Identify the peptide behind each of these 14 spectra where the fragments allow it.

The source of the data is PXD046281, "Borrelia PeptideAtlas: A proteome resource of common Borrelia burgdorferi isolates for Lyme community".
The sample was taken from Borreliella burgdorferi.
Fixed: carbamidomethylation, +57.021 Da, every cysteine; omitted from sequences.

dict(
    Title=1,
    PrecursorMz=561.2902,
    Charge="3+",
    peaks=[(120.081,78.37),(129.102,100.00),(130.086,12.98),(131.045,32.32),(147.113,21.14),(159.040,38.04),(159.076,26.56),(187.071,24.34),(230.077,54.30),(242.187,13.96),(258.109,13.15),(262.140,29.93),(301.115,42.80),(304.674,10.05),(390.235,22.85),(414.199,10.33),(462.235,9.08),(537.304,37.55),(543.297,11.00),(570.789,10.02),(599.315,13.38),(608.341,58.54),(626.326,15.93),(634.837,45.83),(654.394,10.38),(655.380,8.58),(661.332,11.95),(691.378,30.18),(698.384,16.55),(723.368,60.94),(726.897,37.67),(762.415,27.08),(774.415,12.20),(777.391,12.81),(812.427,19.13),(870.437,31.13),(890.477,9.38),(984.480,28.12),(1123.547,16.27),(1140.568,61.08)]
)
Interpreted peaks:
147.113 → y1
262.140 → y2
390.235 → y3
537.304 → y4
608.341 → y5
304.674 → y5^2
723.368 → y6
870.437 → y7
984.480 → y8
1140.568 → y10
570.789 → y10^2
634.837 → y11^2
691.378 → y12^2
726.897 → y13^2
762.415 → y14^2
129.102 → y1-H2O
130.086 → y1-NH3
1123.547 → y10-NH3
626.326 → y11-NH3^2
159.076 → DA-CO internal
187.071 → DA internal
242.187 → LK internal
462.235 → DAFK internal
120.081 → Imm-F
Best candidate: [+42.0106]-DAALKGVNFDAFKDK with an M+1 precursor (99%)

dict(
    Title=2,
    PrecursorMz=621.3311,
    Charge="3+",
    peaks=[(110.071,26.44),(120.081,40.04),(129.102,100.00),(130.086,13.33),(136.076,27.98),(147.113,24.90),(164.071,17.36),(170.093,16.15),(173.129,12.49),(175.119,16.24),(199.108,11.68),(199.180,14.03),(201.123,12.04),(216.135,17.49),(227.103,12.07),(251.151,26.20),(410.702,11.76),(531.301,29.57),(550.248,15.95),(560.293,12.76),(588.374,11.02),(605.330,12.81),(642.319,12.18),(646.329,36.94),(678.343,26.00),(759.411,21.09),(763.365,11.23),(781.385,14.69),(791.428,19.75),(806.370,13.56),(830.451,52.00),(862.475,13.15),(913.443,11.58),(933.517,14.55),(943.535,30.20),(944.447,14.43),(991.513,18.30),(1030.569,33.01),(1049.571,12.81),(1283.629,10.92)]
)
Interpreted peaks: none made
Best candidate: no confident match

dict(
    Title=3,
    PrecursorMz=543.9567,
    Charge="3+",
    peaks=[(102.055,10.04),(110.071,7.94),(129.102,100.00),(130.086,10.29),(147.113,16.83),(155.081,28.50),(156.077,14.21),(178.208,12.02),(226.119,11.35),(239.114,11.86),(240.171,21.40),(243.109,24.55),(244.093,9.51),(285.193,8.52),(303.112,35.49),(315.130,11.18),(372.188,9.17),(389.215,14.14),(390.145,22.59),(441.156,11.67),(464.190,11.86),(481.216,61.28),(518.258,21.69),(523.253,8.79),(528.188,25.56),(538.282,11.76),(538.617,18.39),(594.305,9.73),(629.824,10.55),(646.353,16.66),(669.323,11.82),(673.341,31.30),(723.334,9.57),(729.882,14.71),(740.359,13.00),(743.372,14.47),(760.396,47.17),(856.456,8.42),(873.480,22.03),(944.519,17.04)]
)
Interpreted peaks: none made
Best candidate: no reliable match

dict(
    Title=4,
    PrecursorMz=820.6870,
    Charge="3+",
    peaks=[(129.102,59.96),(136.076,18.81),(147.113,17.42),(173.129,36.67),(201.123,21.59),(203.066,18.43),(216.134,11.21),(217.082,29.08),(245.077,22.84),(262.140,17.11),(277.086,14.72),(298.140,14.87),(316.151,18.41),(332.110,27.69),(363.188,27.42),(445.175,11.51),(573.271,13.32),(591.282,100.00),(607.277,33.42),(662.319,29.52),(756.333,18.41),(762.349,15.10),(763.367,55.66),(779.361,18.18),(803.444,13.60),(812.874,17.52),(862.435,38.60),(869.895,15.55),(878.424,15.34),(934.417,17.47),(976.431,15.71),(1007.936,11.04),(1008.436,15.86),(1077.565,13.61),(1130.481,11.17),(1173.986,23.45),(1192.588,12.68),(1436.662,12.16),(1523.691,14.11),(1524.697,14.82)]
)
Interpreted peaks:
147.113 → y1
262.140 → y2
363.188 → y3
591.282 → y5
662.319 → y6
763.367 → y7
862.435 → y8
1077.565 → y10
1192.588 → y11
1436.662 → y13
1523.691 → y14
762.349 → y14^2
812.874 → y15^2
869.895 → y16^2
934.417 → y17^2
1007.936 → y18^2
201.123 → b2
316.151 → b3
129.102 → y1-H2O
573.271 → y5-H2O
298.140 → b3-H2O
173.129 → a2
203.066 → SD internal
216.134 → SK internal
217.082 → TD internal
245.077 → DE internal
277.086 → EM[+15.9949] internal
332.110 → SDE internal
445.175 → PMTD internal
1008.436 → y18^2 iso1
1524.697 → y14 iso1
Best candidate: ISDEM[+15.9949]ENTSDEDSKVTAPMTDK with an M+1 precursor (99%)

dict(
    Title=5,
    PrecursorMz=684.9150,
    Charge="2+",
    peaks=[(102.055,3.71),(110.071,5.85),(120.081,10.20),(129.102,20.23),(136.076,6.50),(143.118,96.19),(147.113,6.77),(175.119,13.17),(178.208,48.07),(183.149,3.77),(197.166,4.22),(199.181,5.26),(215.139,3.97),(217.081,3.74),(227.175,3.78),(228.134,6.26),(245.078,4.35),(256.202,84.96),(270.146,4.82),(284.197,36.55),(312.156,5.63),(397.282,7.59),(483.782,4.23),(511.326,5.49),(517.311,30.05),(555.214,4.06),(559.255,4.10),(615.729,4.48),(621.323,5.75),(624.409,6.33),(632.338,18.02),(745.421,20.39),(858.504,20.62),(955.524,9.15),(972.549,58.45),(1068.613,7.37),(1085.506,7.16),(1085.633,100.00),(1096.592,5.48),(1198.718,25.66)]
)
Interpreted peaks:
147.113 → y1
858.504 → y7
972.549 → y8
1085.633 → y9
1198.718 → y10
284.197 → b2
397.282 → b3
511.326 → b4
129.102 → y1-H2O
955.524 → y8-NH3
1068.613 → y9-NH3
143.118 → a1
256.202 → a2
199.181 → LI-CO internal
227.175 → LI internal
228.134 → IN internal
102.055 → Imm-E
Best candidate: [+42.0106]-KLINVEKNLQK (95%)

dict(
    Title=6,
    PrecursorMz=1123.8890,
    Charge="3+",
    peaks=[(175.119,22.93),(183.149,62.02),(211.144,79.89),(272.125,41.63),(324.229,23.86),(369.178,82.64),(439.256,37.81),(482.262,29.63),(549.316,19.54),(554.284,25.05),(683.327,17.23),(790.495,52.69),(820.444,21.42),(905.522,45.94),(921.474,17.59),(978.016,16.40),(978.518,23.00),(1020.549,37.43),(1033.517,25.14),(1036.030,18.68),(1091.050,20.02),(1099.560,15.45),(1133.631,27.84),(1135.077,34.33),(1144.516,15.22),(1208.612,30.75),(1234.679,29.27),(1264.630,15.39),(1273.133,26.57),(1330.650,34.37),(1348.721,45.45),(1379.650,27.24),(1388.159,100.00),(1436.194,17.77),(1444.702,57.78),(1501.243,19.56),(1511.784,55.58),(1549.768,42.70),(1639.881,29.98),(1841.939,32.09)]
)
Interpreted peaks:
175.119 → y1
549.316 → y4
790.495 → y6
905.522 → y7
1020.549 → y8
1133.631 → y9
1234.679 → y10
1348.721 → y11
1511.784 → y12
1639.881 → y13
820.444 → y13^2
1841.939 → y15
921.474 → y15^2
978.016 → y16^2
1099.560 → y18^2
1135.077 → y19^2
1208.612 → y20^2
1273.133 → y21^2
1330.650 → y22^2
1388.159 → y23^2
1444.702 → y24^2
1501.243 → y25^2
1549.768 → y26^2
1033.517 → y26^3
1091.050 → y18-NH3^2
1264.630 → y21-NH3^2
1379.650 → y23-NH3^2
1436.194 → y24-NH3^2
183.149 → LP-CO internal
211.144 → LP internal
324.229 → LPL internal
439.256 → PLID internal
554.284 → PLIDD internal
683.327 → PLIDDE internal
978.518 → y16^2 iso1
Best candidate: [+42.0106]-DLPLIDDEFAQDISDKYNTLDDLKNFIR with an M+1 precursor (99%)

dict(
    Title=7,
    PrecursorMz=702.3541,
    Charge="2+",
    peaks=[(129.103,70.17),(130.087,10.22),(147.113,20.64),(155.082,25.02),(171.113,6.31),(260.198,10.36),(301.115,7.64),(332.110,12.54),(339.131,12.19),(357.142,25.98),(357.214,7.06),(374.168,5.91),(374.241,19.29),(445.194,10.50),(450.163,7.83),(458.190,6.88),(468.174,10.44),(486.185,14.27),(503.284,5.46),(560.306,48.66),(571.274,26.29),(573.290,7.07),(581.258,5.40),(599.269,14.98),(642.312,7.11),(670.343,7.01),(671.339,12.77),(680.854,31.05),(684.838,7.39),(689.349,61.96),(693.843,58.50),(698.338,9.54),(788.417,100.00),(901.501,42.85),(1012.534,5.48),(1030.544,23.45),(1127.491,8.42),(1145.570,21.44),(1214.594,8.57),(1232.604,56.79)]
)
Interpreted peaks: none made
Best candidate: unassigned

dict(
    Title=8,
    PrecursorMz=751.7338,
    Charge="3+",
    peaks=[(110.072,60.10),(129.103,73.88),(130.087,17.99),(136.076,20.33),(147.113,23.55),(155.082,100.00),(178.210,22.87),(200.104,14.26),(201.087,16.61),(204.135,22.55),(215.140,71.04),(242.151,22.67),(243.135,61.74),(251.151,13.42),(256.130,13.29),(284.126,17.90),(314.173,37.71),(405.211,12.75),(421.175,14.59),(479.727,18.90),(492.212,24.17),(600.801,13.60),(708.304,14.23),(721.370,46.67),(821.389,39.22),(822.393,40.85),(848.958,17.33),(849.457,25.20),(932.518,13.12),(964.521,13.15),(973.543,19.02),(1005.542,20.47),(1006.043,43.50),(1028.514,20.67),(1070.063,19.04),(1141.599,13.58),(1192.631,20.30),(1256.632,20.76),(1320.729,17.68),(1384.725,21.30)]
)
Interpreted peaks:
147.113 → y1
1028.514 → y8
1141.599 → y9
1256.632 → y10
1384.725 → y11
848.958 → y14^2
1005.542 → y17^2
1070.063 → y18^2
243.135 → b2
314.173 → b3
129.103 → y1-H2O
130.087 → y1-NH3
964.521 → y8-CH4SO
1192.631 → y10-CH4SO
1320.729 → y11-CH4SO
973.543 → y17-CH4SO^2
215.140 → a2
136.076 → Imm-Y
849.457 → y14^2 iso1
1006.043 → y17^2 iso1
Best candidate: IEAELAQIKDISYKNEM[+15.9949]LK with an M+1 precursor (99%)

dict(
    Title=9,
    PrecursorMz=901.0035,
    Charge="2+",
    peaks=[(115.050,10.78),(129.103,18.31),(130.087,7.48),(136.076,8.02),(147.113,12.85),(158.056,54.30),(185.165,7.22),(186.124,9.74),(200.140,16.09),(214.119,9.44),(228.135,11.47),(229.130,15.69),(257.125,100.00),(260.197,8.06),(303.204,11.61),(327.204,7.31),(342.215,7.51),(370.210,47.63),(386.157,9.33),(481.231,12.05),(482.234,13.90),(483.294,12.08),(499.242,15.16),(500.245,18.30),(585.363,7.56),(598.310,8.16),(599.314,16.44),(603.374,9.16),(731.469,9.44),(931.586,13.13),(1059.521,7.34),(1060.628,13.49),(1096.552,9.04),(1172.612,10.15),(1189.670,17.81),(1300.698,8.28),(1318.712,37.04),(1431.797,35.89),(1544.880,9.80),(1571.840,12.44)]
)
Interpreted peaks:
147.113 → y1
260.197 → y2
603.374 → y5
731.469 → y6
931.586 → y8
1060.628 → y9
1189.670 → y10
1318.712 → y11
1431.797 → y12
1544.880 → y13
129.103 → y1-H2O
130.087 → y1-NH3
585.363 → y5-H2O
1300.698 → y11-H2O
Best candidate: [+42.0106]-N[+0.9840]VILEEESLKTELLK (90%)

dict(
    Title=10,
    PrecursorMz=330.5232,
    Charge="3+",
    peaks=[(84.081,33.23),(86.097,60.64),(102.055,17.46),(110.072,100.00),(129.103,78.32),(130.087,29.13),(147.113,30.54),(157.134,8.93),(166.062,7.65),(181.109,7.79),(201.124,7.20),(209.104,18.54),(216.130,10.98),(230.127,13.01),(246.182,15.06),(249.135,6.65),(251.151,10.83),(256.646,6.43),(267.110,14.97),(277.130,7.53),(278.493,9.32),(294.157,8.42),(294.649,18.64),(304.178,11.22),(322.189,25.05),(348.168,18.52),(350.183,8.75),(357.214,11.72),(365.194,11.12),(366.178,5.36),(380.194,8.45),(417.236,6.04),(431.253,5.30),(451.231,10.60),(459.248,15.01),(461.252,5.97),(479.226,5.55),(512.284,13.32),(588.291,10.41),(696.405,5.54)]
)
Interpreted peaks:
147.113 → y1
246.182 → y2
512.284 → y4
256.646 → y4^2
696.405 → y6
417.236 → y7^2
278.493 → y7^3
129.103 → y1-H2O
130.087 → y1-NH3
357.214 → y3-H2O
181.109 → HA-CO internal
209.104 → HA internal
251.151 → IH internal
267.110 → HE internal
322.189 → HAI internal
348.168 → HEV-H2O internal
366.178 → HEV internal
380.194 → IHE internal
451.231 → AIHE internal
459.248 → HAIH internal
84.081 → Imm-K-NH3
86.097 → Imm-L/I
102.055 → Imm-E
110.072 → Imm-H
Best candidate: [+42.0106]-IHAIHEVK with an M+1 precursor (90%)

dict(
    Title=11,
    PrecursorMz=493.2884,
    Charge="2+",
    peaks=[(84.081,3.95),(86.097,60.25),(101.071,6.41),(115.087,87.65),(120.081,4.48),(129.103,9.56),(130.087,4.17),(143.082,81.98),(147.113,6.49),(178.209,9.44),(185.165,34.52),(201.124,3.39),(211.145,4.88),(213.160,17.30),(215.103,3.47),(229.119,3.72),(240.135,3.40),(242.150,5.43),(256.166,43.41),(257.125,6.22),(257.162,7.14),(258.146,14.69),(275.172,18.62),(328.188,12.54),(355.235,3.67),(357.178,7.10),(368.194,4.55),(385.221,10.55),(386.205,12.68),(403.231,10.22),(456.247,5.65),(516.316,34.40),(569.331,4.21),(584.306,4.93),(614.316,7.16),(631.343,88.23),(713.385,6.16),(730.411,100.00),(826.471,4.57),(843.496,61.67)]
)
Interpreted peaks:
147.113 → y1
275.172 → y2
403.231 → y3
516.316 → y4
631.343 → y5
730.411 → y6
843.496 → y7
129.103 → y1-H2O
130.087 → y1-NH3
257.162 → y2-H2O
258.146 → y2-NH3
385.221 → y3-H2O
386.205 → y3-NH3
614.316 → y5-NH3
713.385 → y6-NH3
826.471 → y7-NH3
185.165 → LV-CO internal
201.124 → DL-CO internal
213.160 → LV internal
215.103 → VD internal
229.119 → DL internal
242.150 → LQ internal
257.125 → QQ internal
328.188 → LVD internal
357.178 → DLQ internal
456.247 → VDLQ internal
84.081 → Imm-K-NH3
86.097 → Imm-L/I
101.071 → Imm-Q
Best candidate: [+42.0106]-VLVDLQQK with an M+1 precursor (90%)

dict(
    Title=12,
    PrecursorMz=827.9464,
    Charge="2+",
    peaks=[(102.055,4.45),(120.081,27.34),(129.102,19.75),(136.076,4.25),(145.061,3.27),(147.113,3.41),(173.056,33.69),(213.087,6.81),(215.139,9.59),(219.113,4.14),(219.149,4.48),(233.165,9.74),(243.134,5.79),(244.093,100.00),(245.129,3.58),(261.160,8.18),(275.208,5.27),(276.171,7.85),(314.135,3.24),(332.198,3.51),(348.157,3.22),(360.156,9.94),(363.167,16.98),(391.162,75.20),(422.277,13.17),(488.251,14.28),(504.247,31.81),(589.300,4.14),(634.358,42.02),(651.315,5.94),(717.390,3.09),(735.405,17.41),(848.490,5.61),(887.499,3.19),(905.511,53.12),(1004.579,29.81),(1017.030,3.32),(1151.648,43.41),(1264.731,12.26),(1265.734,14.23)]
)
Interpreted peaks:
147.113 → y1
275.208 → y2
422.277 → y3
634.358 → y5
735.405 → y6
848.490 → y7
905.511 → y8
1004.579 → y9
1151.648 → y10
1264.731 → y11
129.102 → y1-H2O
717.390 → y6-H2O
887.499 → y8-H2O
314.135 → TPD internal
332.198 → AFI internal
360.156 → PDF internal
488.251 → PDFK internal
102.055 → Imm-E
120.081 → Imm-F
1265.734 → y11 iso1
Best candidate: [+42.0106]-EAFIFVGITPDFKK with an M+1 precursor (99%)

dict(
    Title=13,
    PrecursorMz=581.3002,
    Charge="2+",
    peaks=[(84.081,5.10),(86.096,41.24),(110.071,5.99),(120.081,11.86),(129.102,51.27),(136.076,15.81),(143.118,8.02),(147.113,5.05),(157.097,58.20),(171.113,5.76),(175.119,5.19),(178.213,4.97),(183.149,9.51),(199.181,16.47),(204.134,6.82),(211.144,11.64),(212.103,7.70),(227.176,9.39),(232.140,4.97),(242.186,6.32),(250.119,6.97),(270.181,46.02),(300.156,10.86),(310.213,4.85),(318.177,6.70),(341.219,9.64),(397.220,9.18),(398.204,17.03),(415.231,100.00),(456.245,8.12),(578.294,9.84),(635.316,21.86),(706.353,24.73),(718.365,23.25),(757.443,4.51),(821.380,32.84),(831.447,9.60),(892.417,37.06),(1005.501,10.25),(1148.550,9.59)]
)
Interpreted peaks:
147.113 → y1
204.134 → y2
318.177 → y3
415.231 → y4
578.294 → y5
635.316 → y6
706.353 → y7
821.380 → y8
892.417 → y9
1005.501 → y10
129.102 → y1-H2O
397.220 → y4-H2O
398.204 → y4-NH3
212.103 → PN internal
300.156 → LAD internal
84.081 → Imm-K-NH3
86.096 → Imm-L/I
136.076 → Imm-Y
Best candidate: [+42.0106]-LLADAGYPNGK with an M+1 precursor (90%)

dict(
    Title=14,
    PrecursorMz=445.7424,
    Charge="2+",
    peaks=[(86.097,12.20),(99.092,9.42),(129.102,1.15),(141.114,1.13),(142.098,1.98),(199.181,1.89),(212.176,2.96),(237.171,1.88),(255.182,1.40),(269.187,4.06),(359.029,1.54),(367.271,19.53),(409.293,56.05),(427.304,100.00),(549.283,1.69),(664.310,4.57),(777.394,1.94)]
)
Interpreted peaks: none made
Best candidate: no confident match